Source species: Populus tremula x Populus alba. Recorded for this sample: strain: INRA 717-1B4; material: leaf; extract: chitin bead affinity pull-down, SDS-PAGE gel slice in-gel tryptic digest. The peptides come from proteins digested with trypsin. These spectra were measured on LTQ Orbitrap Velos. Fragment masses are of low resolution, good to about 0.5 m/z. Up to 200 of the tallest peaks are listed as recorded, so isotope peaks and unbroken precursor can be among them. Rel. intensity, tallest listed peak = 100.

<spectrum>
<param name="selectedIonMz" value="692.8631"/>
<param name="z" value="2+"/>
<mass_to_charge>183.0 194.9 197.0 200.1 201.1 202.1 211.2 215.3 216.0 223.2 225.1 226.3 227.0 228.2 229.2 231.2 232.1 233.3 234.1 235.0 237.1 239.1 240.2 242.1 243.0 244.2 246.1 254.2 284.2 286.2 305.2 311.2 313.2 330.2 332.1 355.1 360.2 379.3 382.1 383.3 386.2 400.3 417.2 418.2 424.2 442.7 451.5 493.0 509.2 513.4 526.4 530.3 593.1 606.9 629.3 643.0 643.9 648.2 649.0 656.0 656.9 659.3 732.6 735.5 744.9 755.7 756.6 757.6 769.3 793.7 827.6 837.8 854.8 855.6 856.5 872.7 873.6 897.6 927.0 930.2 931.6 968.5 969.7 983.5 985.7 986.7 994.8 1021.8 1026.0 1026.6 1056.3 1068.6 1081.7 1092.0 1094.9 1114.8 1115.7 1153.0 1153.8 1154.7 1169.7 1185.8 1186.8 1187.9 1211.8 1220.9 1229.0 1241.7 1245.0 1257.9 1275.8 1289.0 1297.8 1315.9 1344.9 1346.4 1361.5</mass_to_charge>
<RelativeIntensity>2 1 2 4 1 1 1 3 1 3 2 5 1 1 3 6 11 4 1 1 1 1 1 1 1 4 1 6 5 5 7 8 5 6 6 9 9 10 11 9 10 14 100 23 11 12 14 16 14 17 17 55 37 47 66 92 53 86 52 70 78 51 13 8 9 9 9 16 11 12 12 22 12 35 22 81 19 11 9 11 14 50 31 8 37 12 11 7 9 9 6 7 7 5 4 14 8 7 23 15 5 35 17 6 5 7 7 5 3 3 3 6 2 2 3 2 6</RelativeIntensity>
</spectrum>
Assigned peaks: 200.1 b2, 215.3 y2-NH3, 232.1 y2, 254.2 b3-NH3, 360.2 y3, 379.3 y7(2+), 382.1 b4-H2O, 400.3 b4, 417.2 y4, 418.2 y4 iso1, 513.4 b5, 530.3 y5, 629.3 y6, 756.6 b7, 757.6 y7, 827.6 a8, 855.6 b8, 856.5 b8 iso1, 872.7 y8, 873.6 y8 iso1, 968.5 b9, 969.7 b9 iso1, 985.7 y9, 986.7 y9 iso1, 1114.8 y10, 1115.7 y10 iso1, 1153.8 b11, 1154.7 b11 iso1, 1185.8 y11, 1186.8 y11 iso1
Top candidate: AQAEIDQVLGQGR
Chance of being right: 99%
Alternative assignments: none
Monoisotopic mass: 1383.7106 Da
Precursor error: +0.7 ppm
Intensity explained: 42%
Cleavages seen: 10 of 12
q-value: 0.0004
Observed mass: 1383.712 Da